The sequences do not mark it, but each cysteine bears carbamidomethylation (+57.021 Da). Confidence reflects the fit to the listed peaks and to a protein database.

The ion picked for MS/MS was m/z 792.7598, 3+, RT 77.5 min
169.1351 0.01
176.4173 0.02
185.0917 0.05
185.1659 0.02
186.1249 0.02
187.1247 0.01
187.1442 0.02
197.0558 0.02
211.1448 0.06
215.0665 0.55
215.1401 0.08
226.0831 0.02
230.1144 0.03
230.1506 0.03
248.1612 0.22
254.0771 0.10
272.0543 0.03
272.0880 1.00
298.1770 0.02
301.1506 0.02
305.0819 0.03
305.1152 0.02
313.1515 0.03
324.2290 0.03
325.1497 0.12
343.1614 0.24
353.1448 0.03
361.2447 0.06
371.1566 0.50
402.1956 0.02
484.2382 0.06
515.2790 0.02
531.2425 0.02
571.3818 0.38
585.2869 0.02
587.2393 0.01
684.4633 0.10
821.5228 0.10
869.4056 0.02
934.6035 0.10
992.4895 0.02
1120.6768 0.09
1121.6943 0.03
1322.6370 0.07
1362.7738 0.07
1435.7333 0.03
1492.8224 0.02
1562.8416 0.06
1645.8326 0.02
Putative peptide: [Formyl]-EGGVITTQAENQWLHLPLITK
ID confidence: fairly confident
Modified residues: formylation on the N-terminus
Elemental formula: C107H170N28O33
Theoretical neutral mass: 2375.2485 Da
Precursor error: +3.8 ppm
Matched intensity: 86%
Bonds covered: 14 of 20
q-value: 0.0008
Observed mass: 2375.258 Da
Residues whose order the peaks leave open: E1-G2, T7-Q8, A9-E10, N11-Q12, P17-L18, T20-K21
Explained peaks: b3 (272.0880) | b2 (215.0665) | b4 (371.1566) | y5 (571.3818) | a4 (343.1614) | y2 (248.1612) | b3-H2O (254.0771) | y6 (684.4633) | y8 (934.6035) | y7 (821.5228) | y9 (1120.6768) | internal IT (215.1401) | y11 (1362.7738) | internal LP (211.1448) | y3 (361.2447) | y13 (1562.8416) | b5 (484.2382) | y2-H2O (230.1506) | internal LPL (324.2290) | b4-H2O (353.1448) | internal TQ (230.1144) | internal IT-CO (187.1442) | b2-H2O (197.0558) | internal TQA (301.1506) | b6 (585.2869) | internal TTQA (402.1956)

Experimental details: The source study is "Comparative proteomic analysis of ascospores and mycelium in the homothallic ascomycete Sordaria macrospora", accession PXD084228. The sample under study is from Sordaria macrospora. Conditions of this sample: genotype: wild type; medium: SWG medium. Cleaved with trypsin. How were the spectra acquired? On Q Exactive HF, using HCD.